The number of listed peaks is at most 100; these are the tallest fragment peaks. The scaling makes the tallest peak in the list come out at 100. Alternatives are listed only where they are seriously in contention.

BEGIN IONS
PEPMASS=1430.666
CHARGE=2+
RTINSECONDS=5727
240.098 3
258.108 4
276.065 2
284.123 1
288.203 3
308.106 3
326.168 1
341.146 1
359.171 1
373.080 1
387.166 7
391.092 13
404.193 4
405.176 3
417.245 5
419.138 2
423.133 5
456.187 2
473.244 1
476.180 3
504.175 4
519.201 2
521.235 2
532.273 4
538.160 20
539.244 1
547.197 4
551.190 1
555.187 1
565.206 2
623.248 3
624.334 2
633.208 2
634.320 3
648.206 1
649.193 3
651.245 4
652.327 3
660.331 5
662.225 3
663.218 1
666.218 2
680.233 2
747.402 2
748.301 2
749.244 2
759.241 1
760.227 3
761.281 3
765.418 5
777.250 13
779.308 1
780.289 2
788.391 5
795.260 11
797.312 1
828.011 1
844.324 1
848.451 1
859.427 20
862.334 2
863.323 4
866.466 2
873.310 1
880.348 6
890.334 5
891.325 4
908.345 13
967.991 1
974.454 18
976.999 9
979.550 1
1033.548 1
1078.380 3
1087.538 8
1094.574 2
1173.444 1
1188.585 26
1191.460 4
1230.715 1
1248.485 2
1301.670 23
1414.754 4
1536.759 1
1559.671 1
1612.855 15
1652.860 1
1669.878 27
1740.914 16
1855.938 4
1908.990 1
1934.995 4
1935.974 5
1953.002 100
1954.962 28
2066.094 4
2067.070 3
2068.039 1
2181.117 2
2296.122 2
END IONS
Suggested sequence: EQFC[Carbamidomethyl]DDIPDAGPTIITLDAQQDELR
Confidence: almost certain
Modified residues: carbamidomethylation on C4
Explained intensity: 79%
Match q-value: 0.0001
Observed mass: 2859.317 Da
Order not fixed by the main ion series: E1-Q2, P12-T13, L24-R25
Fragment matches:
288.203: y(2)+
417.245: y(3)+
532.273: y(4)+
660.331: y(5)+
788.391: y(6)+
859.427: y(7)+
974.454: y(8)+
1087.538: y(9)+
1188.585: y(10)+
1301.670: y(11)+
1414.754: y(12)+
1612.855: y(14)+
1669.878: y(15)+
1740.914: y(16)+
1855.938: y(17)+
1953.002: y(18)+
976.999: y(18)++
2066.094: y(19)+
1033.548: y(19)++
2181.117: y(20)+
2296.122: y(21)+
258.108: b(2)+
405.176: b(3)+
565.206: b(4)+
680.233: b(5)+
795.260: b(6)+
908.345: b(7)+
1191.460: b(10)+
1248.485: b(11)+
1559.671: b(14)+
1652.860: y(15)-NH3+
1934.995: y(18)-H2O+
1935.974: y(18)-NH3+
967.991: y(18)-H2O++
240.098: b(2)-H2O+
387.166: b(3)-H2O+
547.197: b(4)-H2O+
662.225: b(5)-H2O+
777.250: b(6)-H2O+
890.334: b(7)-H2O+
891.325: b(7)-NH3+
1173.444: b(10)-H2O+
880.348: a(7)+
276.065: int(C[Carbamidomethyl]D)
284.123: int(PDA)
308.106: int(FC[Carbamidomethyl])
326.168: int(DIP)
341.146: int(PDAG)
391.092: int(C[Carbamidomethyl]DD)
423.133: int(FC[Carbamidomethyl]D)
504.175: int(C[Carbamidomethyl]DDI)
538.160: int(FC[Carbamidomethyl]DD)
539.244: int(PDAGPT)
551.190: int(QFC[Carbamidomethyl]D)

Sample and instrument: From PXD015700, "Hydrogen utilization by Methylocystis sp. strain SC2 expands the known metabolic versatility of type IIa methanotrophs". Material from Methylocystis hydrogenophila was analysed. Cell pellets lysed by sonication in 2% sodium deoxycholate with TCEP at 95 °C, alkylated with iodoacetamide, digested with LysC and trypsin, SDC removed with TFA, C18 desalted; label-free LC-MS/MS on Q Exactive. Sample conditions: strain: SC2; material: cells. Enzymatic digestion was performed using trypsin. Data acquired on Q Exactive.